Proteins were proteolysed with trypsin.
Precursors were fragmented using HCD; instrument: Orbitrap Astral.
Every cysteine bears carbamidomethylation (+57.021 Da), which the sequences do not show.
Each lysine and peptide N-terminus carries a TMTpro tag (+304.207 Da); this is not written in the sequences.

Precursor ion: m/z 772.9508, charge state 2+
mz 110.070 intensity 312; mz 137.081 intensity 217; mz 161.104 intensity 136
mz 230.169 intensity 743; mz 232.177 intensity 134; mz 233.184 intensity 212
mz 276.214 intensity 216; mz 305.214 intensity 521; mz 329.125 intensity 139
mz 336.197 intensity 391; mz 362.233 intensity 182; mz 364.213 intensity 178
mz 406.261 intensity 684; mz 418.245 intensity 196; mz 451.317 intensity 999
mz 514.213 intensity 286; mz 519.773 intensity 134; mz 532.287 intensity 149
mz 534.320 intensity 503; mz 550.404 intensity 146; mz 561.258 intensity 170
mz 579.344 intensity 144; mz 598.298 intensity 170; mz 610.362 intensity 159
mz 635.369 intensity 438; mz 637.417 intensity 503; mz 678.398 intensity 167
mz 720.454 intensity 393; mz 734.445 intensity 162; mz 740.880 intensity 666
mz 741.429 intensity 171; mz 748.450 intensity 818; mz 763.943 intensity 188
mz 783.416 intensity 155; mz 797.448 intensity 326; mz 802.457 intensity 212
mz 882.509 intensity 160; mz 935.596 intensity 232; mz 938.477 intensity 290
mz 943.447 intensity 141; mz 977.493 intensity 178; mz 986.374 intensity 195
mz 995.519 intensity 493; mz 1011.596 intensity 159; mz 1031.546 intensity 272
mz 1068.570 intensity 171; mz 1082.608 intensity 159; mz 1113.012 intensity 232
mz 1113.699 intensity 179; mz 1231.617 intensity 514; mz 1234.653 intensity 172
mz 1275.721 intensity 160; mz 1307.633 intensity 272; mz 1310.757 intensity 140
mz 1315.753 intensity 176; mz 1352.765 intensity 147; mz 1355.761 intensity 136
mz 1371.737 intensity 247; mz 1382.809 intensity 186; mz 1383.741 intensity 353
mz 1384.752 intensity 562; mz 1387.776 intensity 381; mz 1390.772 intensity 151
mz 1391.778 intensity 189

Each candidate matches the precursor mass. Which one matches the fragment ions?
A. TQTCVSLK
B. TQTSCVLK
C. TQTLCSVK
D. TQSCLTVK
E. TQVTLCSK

Option C. b and y ions matched to peaks: 5 for A, 5 for B, 9 for C, 5 for D and 5 for E.

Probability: 0.99
Fragment assignments:
  451.317 y1
  748.450 b4
  406.261 b1
  305.214 whole tag
  534.320 b2
  637.417 y3
  995.519 b6
  635.369 b3
  720.454 a4
  797.448 y4
  763.943 precursor-18(2+)
  977.493 b6-18
  1011.596 y6